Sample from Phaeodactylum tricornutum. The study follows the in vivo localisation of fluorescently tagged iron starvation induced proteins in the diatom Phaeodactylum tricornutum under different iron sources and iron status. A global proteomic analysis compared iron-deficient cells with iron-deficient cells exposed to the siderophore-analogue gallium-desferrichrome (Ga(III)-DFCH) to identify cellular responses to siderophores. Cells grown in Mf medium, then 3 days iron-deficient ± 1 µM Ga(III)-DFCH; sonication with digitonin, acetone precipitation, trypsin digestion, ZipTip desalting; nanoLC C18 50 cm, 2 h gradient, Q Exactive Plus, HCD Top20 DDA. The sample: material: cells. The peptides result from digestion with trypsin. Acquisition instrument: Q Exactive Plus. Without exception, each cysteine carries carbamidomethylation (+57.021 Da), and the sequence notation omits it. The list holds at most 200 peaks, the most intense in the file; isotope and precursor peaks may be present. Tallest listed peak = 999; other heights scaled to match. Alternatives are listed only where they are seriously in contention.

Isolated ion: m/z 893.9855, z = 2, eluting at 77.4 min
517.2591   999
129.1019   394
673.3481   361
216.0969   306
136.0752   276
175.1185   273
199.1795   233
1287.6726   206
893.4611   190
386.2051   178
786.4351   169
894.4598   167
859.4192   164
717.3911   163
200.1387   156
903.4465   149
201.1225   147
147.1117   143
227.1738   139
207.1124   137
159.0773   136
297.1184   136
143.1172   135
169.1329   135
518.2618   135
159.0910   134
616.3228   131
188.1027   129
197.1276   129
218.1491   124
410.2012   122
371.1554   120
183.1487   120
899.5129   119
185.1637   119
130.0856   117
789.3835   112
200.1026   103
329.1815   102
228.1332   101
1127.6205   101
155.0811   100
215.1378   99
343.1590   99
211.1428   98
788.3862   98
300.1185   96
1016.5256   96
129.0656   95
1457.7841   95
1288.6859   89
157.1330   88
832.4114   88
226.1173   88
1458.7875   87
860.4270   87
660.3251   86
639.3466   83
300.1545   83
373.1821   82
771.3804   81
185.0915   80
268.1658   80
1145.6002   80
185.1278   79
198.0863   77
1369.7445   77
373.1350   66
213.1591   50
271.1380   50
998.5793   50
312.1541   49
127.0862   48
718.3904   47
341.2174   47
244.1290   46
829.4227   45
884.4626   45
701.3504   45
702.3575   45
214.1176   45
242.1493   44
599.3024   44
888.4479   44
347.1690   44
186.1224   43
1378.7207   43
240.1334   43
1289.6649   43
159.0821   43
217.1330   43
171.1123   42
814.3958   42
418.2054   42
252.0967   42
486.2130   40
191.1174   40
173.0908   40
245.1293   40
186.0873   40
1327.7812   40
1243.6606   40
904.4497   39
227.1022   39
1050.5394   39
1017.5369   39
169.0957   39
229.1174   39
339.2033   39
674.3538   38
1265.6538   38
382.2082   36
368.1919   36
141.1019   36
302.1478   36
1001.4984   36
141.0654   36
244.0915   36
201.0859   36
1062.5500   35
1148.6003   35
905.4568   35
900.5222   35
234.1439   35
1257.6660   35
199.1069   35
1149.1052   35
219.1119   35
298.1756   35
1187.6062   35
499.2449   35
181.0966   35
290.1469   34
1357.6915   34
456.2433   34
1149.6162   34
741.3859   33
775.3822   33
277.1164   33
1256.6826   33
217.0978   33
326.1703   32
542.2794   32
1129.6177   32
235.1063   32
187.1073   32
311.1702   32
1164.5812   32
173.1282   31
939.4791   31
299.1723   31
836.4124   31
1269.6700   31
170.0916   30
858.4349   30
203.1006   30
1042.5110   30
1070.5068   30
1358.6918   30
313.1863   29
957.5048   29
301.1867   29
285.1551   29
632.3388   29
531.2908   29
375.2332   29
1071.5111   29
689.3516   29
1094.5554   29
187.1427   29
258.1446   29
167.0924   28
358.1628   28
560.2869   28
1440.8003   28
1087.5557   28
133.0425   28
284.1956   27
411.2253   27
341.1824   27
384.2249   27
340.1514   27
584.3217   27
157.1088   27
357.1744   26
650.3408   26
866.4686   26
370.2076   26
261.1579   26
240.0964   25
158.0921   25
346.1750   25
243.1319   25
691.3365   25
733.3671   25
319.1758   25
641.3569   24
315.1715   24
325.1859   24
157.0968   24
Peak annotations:
| m/z | ion |
|---|---|
| 147.1117 | y1 +K |
| 218.1491 | y2 +A |
| 517.2591 | y5 +PSD |
| 616.3228 | y6 +V |
| 673.3481 | y7 +G |
| 786.4351 | y8 +L |
| 899.5129 | y9 +I |
| 998.5793 | y10 +V |
| 1127.6205 | y11 +E |
| 1256.6826 | y12 +E |
| 1369.7445 | y13 +L |
| 1440.8003 | y14 +A |
| 129.0656 | b2 +GA |
| 200.1026 | b3 +A |
| 347.1690 | b4 +F |
| 418.2054 | b5 +A |
| 531.2908 | b6 +L |
| 660.3251 | b7 +E |
| 789.3835 | b8 +E |
| 888.4479 | b9 +V |
| 129.1019 | y1-H2O |
| 130.0856 | y1-NH3 |
| 200.1387 | y2-H2O |
| 201.1225 | y2-NH3 |
| 499.2449 | y5-H2O |
| 599.3024 | y6-NH3 |
| 319.1758 | a4 |
| 632.3388 | a7 |
| 284.1956 | int(ILG) |
| 290.1469 | int(AAF) |
| 300.1185 | int(PSD) |
| 341.1824 | int(GVPS) |
| 371.1554 | int(PSDA) |
| 518.2618 | y5 M+1 |
| 674.3538 | y7 M+1 |
| 900.5222 | y9 M+1 |
Possible identities:
#1 GAAFALEEVILGVPSDAK (prob. 99%)
Molecular formula: C81H131N19O26
Theoretical neutral mass: 1785.9513 Da
Error: +2.9 ppm
Bond coverage: 14 of 17
From protein: ER membrane protein complex subunit 2 (PTTT1_LOCUS43614, A0A8J9TVU8)
Species: Phaeodactylum tricornutum
Measured neutral mass: 1785.956 Da
Order not fixed by the main ion series: G1-A2, P14-D16